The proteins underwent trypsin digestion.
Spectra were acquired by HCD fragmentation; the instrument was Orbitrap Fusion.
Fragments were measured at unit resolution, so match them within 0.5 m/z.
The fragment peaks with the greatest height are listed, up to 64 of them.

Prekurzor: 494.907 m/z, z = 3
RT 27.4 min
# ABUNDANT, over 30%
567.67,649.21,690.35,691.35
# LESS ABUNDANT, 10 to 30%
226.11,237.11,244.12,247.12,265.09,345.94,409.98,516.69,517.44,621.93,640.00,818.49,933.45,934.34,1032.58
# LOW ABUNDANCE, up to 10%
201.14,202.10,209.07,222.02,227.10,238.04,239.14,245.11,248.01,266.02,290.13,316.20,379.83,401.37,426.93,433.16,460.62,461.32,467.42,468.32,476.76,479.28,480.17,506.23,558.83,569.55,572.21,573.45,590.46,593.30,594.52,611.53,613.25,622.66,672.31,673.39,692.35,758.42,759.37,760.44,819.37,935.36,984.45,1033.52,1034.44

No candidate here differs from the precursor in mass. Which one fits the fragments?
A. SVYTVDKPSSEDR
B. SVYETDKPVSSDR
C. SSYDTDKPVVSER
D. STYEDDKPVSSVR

A (SVYTVDKPSSEDR). b and y ions matched: 13 for A, 5 for B, 2 for C and 1 for D.

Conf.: almost certain, 99%
Peak annotations: 226.11 is b4^2, 290.13 is y2, 345.94 is y6^2, 409.98 is y7^2, 467.42 is y8^2, 506.23 is y4, 516.69 is y9^2, 567.67 is y10^2, 593.30 is y5, 640.00 is y11-H2O^2, 649.21 is y11^2, 672.31 is y6-H2O, 690.35 is y6, 691.35 is y6 iso1, 818.49 is y7, 819.37 is y7 iso1, 933.45 is y8, 934.34 is y8 iso1, 1032.58 is y9, 1033.52 is y9 iso1